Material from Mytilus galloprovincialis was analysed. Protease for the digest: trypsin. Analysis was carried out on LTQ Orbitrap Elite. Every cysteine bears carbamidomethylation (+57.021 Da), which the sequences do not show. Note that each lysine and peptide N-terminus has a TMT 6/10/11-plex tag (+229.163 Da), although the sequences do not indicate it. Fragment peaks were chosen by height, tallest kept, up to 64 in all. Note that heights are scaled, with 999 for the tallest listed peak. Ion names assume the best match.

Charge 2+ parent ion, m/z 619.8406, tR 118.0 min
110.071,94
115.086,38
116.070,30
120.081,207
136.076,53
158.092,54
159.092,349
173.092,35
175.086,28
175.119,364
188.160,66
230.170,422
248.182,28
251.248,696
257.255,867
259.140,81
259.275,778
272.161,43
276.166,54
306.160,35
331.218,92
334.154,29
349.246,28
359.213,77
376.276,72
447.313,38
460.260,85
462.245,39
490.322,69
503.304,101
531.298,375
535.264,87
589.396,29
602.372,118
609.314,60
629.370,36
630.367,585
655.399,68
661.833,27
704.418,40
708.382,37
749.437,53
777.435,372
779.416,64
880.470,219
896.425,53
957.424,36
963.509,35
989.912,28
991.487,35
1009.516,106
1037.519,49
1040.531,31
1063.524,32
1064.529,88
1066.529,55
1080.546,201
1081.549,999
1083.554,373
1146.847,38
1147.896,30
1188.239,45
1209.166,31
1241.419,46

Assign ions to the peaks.
175.119 is y1 +R | 276.166 is y2 +T | 462.245 is y3 +W | 609.314 is y4 +F | 708.382 is y5 +V | 779.416 is y6 +A | 880.470 is y7 +T | 359.213 is b1 +E | 460.260 is b2 +T | 531.298 is b3 +A | 630.367 is b4 +V | 777.435 is b5 +F | 963.509 is b6 +W | 158.092 is y1-NH3 | 259.140 is y2-NH3 | 331.218 is a1 | 503.304 is a3 | 602.372 is a4 | 749.437 is a5 | 272.161 is TAV internal | 120.081 is imm F | 159.092 is imm W | 230.170 is cleaved tag

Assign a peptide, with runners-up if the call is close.
ETAVFWTR
Confidence: very high